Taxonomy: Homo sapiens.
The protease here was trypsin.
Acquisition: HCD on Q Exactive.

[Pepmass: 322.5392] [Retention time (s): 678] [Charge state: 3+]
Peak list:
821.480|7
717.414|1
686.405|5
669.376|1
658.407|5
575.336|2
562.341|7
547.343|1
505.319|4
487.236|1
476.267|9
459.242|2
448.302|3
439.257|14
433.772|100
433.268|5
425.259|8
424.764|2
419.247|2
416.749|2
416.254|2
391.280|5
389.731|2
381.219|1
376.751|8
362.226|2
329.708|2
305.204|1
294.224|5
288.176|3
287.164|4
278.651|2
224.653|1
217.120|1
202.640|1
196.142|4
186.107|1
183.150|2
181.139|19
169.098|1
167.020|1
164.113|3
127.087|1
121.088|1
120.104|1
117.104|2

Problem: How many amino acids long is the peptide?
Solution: It contains 9 residues.

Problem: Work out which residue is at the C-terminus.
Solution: Arginine (R)

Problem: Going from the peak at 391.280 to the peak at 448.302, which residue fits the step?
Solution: That is a gap of 57.022, so it matches glycine (G) (residue mass 57.021).

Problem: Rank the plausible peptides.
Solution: R[Label:13C(6)]QGGLGPIR[Label:13C(6)], probability 95%

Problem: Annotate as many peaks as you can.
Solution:
181.139: y1
294.224: y2
391.280: y3
196.142: y3²⁺
448.302: y4
224.653: y4²⁺
575.336: b6
288.176: b6²⁺
164.113: y1-NH3
658.407: y7-NH3
329.708: y7-NH3²⁺
547.343: a6

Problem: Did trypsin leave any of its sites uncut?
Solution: Missed cleavages: none.

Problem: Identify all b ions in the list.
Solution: b6.